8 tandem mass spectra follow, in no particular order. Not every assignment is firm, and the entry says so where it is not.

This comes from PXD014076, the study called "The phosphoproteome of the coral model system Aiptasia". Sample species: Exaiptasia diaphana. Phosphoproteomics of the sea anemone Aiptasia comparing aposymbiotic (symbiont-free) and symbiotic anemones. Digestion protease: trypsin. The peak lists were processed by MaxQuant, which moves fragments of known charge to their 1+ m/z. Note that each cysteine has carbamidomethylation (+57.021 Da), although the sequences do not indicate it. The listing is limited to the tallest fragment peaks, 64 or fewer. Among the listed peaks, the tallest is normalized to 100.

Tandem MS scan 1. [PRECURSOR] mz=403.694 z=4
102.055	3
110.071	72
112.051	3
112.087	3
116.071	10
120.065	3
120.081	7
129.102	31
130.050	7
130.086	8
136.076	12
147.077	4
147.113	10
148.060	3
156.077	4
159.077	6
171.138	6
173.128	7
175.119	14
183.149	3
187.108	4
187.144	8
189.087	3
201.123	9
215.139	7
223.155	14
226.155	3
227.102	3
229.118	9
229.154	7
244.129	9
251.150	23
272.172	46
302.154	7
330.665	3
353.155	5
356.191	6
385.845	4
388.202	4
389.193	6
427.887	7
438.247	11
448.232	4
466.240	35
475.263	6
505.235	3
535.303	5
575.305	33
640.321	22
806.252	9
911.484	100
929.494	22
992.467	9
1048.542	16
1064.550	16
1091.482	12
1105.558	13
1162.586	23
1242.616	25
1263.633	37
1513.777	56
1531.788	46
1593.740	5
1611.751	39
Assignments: imm H 110.071, imm R-NH3 112.087, imm Y 136.076, TG internal 159.077, y1 175.119, LT-CO internal 187.144, LT internal 215.139, a2 223.155, b2 251.150, y2 272.172, b6^2 302.154, b7^2 330.665, TGGH internal 353.155, y4-H3PO4 438.247, b5-H2O 448.232, b5 466.240, y8^2 505.235, y5-H3PO4 535.303, y8-H3PO4 911.484, y9-H3PO4 1048.542, y10-H3PO4 1105.558, y11-H3PO4 1162.586, b12-H3PO4 1242.616, y12-H3PO4 1263.633, precursor 1611.751
Proposed peptide: HLTGGHGYRPPS(+79.97)PR
ID confidence: 99%
Alternatives: none close
Species: Exaiptasia diaphana

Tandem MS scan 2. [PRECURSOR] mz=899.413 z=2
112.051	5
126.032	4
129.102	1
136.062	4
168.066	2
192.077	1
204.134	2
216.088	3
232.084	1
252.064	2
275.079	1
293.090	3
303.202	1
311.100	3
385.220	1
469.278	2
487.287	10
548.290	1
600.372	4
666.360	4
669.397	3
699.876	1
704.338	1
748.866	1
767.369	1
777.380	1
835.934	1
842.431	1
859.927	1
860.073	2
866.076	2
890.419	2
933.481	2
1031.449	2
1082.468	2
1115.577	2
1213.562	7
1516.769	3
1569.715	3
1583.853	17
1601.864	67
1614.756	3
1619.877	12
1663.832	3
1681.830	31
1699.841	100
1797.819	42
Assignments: y1-H2O 129.102, y2 204.134, y3 303.202, b3 385.220, y5-H2O 469.278, y5 487.287, y6 600.372, y7-H3PO4 669.397, b6-H3PO4 704.338, b13-H3PO4^2 748.866, y7 767.369, b8-H3PO4 933.481, b8 1031.449, b10-H3PO4 1213.562, y13 1569.715, precursor 1797.819
Proposed peptide: LDRYSS(+79.97)TKS(+79.97)LPSVGK
ID confidence: 50%
Alternatives: LDRYS(+79.97)STKS(+79.97)LPSVGK (confidence 35%); LDRYSST(+79.97)KS(+79.97)LPSVGK (confidence 5%)
Species: Exaiptasia diaphana

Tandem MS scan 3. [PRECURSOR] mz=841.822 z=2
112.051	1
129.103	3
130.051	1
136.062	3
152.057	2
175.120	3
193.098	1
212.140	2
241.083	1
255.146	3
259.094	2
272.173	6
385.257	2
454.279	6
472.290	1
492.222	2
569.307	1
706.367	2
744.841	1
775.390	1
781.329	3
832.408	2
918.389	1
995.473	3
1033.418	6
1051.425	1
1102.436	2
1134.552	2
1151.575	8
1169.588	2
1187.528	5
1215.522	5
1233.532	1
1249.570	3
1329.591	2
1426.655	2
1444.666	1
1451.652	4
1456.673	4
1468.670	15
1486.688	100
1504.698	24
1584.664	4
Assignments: y1 175.120, a2 193.098, y2-NH3 255.146, y2 272.173, y3 385.257, y4-H3PO4 454.279, b4 492.222, y5-H3PO4 569.307, y6-H3PO4 706.367, b7-H3PO4 781.329, b8-H3PO4 918.389, b9-H3PO4 1033.418, y10-H3PO4 1249.570
Proposed peptide: GYDRYGS(+79.97)HDS(+79.97)LPR
ID confidence: 99%
Alternatives: none close
Species: Exaiptasia diaphana

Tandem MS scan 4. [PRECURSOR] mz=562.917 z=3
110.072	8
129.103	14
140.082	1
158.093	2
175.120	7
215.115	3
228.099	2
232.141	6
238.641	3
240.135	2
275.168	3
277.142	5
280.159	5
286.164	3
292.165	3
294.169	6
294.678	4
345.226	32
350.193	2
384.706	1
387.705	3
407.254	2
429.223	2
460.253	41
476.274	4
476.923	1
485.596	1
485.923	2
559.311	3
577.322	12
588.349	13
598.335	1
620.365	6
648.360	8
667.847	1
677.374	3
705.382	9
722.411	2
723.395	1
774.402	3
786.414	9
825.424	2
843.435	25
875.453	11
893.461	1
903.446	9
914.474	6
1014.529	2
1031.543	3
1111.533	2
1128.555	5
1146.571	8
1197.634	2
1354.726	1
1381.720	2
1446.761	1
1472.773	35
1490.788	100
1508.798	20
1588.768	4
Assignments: imm H 110.072, y1-NH3 158.093, y1 175.120, y2-NH3 215.115, y2 232.141, b4-H3PO4^2 238.641, b2-NH3 277.142, y5-NH3^2 286.164, b2 294.169, y5^2 294.678, y3 345.226, y6-H2O^2 350.193, b3 407.254, y4 460.253, b4-H3PO4 476.274, b5-H3PO4 577.322, y5 588.349, b6-H3PO4 648.360, b7-H3PO4 705.382, y7-H3PO4 786.414, y8-H3PO4 843.435, y9-H3PO4 914.474
Proposed peptide: HRLS(+79.97)TAGS(+79.97)EKDLGR
ID confidence: 90%
Alternatives: HRLST(+79.97)AGS(+79.97)EKDLGR (confidence 5%)
Species: Exaiptasia diaphana

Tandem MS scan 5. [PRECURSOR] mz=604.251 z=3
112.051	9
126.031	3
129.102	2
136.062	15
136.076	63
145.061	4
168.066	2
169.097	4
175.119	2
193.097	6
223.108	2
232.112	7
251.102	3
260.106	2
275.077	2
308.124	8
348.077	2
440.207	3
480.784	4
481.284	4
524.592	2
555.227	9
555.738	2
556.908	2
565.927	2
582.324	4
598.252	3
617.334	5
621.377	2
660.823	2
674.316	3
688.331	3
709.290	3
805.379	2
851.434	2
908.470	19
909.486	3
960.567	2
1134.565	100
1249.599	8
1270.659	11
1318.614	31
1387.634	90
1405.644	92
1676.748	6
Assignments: imm Y 136.076, b2 145.061, y1 175.119, YS-CO internal 223.108, YS internal 251.102, b3 308.124, precursor-H2O^3 598.252, y6 617.334, y9 908.470, y11 1134.565, y12 1249.599, y13-H3PO4 1318.614, y14-H3PO4 1405.644
Proposed peptide: SGYSS(+79.97)DPEGPHGGTLNR
ID confidence: 70%
Alternatives: SGYS(+79.97)SDPEGPHGGTLNR (confidence 25%)

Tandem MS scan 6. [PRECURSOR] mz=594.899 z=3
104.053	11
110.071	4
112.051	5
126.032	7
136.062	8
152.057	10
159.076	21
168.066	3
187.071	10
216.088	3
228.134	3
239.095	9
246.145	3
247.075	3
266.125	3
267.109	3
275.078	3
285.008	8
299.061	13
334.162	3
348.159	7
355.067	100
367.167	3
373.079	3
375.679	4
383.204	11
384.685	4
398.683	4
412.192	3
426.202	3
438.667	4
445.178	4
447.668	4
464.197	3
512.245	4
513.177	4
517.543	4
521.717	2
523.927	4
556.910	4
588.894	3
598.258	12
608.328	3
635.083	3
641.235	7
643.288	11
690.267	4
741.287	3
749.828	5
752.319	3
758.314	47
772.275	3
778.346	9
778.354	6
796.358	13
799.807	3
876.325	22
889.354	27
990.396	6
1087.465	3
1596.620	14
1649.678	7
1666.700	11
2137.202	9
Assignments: imm M 104.053, imm H 110.071, a2 159.076, b2 187.071, y2-H2O 228.134, y2 246.145, MD internal 247.075, HQ internal 266.125, EH internal 267.109, b7-H3PO4^2 348.159, y3 383.204, b8-H3PO4^2 398.683, b8-H2O^2 438.667, y7^2 445.178, b8^2 447.668, y4 512.245, DMEH internal 513.177, b10-H3PO4^2 521.717, precursor-H2O^3 588.894, b6-H3PO4 598.258, y5 643.288, y6-NH3 741.287, y13-H3PO4^2 749.828, y6 758.314, b8-H3PO4 796.358, b8-H2O 876.325, y7 889.354, y8 990.396, y13 1596.620
Proposed peptide: DAGRES(+79.97)PTMDMEHQV
ID confidence: 99%
Alternatives: none close
Species: Exaiptasia diaphana

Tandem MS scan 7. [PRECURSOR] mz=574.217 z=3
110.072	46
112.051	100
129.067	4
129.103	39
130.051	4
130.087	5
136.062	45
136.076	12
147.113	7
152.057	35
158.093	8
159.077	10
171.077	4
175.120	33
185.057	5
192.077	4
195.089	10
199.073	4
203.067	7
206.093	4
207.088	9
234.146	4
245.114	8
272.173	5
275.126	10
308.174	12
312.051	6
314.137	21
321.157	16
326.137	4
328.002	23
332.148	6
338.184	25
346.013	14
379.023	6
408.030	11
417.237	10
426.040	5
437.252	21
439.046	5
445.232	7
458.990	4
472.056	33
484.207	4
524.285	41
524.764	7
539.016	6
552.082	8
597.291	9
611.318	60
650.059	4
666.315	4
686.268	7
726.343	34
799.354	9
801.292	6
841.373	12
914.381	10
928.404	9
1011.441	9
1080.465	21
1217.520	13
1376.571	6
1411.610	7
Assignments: imm H 110.072, imm Y 136.076, y1-NH3 158.093, y1 175.120, b3 308.174, y2-NH3 321.157, GHH internal 332.148, y2 338.184, a4 417.237, y3 437.252, b4 445.232, y4 524.285, y5 611.318, y6 726.343, y7 841.373, y8 928.404, y9-H3PO4 1011.441
Proposed peptide: IGHHS(+79.97)T(+79.97)SDDSSVYR
ID confidence: 80%
Alternatives: IGHHS(+79.97)TS(+79.97)DDSSVYR (confidence 20%)
Species: Exaiptasia diaphana

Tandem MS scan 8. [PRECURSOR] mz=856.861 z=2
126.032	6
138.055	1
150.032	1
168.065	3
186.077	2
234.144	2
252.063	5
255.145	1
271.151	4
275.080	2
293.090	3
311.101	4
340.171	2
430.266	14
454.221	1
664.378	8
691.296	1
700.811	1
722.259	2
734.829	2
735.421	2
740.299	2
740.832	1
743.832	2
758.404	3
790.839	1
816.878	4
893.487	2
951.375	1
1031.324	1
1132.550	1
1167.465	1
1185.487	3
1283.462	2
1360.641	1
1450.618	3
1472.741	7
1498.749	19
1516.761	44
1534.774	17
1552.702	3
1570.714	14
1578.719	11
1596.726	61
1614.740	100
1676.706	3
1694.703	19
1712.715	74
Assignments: y2 234.144, b2 271.151, b3-H3PO4 340.171, y4 430.266, b4-H3PO4 454.221, y6 664.378, b13-H3PO4^2 691.296, b6-H3PO4 722.259, b14-H3PO4^2 734.829, y7 735.421, b13^2 740.299, y9 893.487, b9-H3PO4 951.375, b9-H2O 1031.324, b11-H3PO4 1185.487, b11 1283.462, precursor 1712.715
Proposed peptide: RNS(+79.97)NTS(+79.97)GTAPHPVSK
ID confidence: 60%
Alternatives: RNS(+79.97)NT(+79.97)SGTAPHPVSK (confidence 25%)
Species: Exaiptasia diaphana